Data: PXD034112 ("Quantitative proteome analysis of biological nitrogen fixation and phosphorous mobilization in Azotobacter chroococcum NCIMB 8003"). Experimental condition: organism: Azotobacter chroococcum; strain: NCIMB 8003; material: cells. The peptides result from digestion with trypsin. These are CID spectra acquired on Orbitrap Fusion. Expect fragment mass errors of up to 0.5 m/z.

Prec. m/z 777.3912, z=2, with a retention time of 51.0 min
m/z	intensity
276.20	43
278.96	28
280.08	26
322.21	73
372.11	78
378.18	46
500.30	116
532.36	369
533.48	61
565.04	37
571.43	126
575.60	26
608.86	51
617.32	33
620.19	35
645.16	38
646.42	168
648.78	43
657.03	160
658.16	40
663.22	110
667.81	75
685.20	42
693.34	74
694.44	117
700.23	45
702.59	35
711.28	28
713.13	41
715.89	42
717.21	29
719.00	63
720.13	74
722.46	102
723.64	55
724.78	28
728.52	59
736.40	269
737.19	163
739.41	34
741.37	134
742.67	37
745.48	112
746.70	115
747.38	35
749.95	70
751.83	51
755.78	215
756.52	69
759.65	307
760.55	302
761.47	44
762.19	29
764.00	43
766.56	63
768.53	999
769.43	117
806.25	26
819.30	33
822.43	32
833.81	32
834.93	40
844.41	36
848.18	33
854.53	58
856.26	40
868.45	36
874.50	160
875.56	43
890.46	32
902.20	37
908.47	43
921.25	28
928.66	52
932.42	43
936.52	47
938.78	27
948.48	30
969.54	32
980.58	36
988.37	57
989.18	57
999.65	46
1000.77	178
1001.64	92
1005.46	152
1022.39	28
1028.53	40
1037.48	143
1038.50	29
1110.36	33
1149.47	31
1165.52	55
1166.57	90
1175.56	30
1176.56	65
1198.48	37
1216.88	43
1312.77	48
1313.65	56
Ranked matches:
- QIM(ox)QYNNNPLFR: 0.99
Chemical formula: C68H104N20O20S
Theoretical neutral mass: 1552.7456 Da
Error: +14.3 ppm
Cleavages seen: 6 of 11
Explained peaks: 322.21 y2, 372.11 b3-NH3, 500.30 b4-NH3, 532.36 y4, 533.48 y4 M+1, 646.42 y5, 657.03 y10^2+, 663.22 b5-NH3, 768.53 precursor-H2O^2+, 874.50 y7, 875.56 y7 M+1, 890.46 b7-H2O, 908.47 b7, 1005.46 b8-NH3, 1022.39 b8, 1037.48 y8, 1038.50 y8 M+1